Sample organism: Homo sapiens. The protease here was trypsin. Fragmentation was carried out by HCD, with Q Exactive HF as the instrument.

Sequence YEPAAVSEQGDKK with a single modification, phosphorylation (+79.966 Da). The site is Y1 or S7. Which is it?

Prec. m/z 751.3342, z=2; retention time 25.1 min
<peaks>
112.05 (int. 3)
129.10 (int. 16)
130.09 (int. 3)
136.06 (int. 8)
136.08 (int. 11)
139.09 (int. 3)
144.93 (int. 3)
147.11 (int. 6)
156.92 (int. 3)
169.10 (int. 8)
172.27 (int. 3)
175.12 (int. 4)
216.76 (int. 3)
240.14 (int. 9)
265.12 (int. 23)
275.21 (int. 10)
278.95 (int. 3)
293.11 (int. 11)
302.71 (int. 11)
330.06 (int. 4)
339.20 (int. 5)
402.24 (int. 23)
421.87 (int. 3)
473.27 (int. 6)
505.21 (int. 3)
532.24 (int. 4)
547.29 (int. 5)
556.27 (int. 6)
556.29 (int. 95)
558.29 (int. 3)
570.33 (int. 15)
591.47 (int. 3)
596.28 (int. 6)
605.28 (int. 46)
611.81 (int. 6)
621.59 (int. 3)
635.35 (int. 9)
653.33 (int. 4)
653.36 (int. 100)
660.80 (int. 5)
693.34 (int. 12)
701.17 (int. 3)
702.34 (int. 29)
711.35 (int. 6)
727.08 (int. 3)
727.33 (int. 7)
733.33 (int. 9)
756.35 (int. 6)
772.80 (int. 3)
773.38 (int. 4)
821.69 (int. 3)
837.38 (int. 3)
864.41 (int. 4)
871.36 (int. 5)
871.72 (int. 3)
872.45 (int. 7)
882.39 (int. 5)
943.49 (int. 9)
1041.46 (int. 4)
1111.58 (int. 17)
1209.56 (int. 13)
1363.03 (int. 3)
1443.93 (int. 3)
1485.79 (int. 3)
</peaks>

b2 at 293.11, y11(2+) at 605.28 and y11 at 1209.56: consistent with S7, not with Y1. The location is S7: YEPAAVS[Phospho]EQGDKK.

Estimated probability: 0.99
Peak annotations:
- y11-H3PO4(2+), 556.29
- y11(2+), 605.28
- precursor-H3PO4(2+), 702.34
- a2, 265.12
- y11-H3PO4, 1111.58
- y1-H2O, 129.10
- y11, 1209.56
- b2, 293.11
- immonium Y, 136.08
- y2, 275.21
- int. PAA, 240.14
- y9-H3PO4, 943.49
- int. PA, 169.10
- y8-H3PO4, 872.45
- y11-H2O(2+), 596.28
- y1, 147.11
- y7, 871.36
- int. PAAV, 339.20
- y12-H2O(2+), 660.80
- b5, 532.24
- y9, 1041.46
- y7-H3PO4, 773.38
- y1-NH3, 130.09
- y5-NH3, 558.29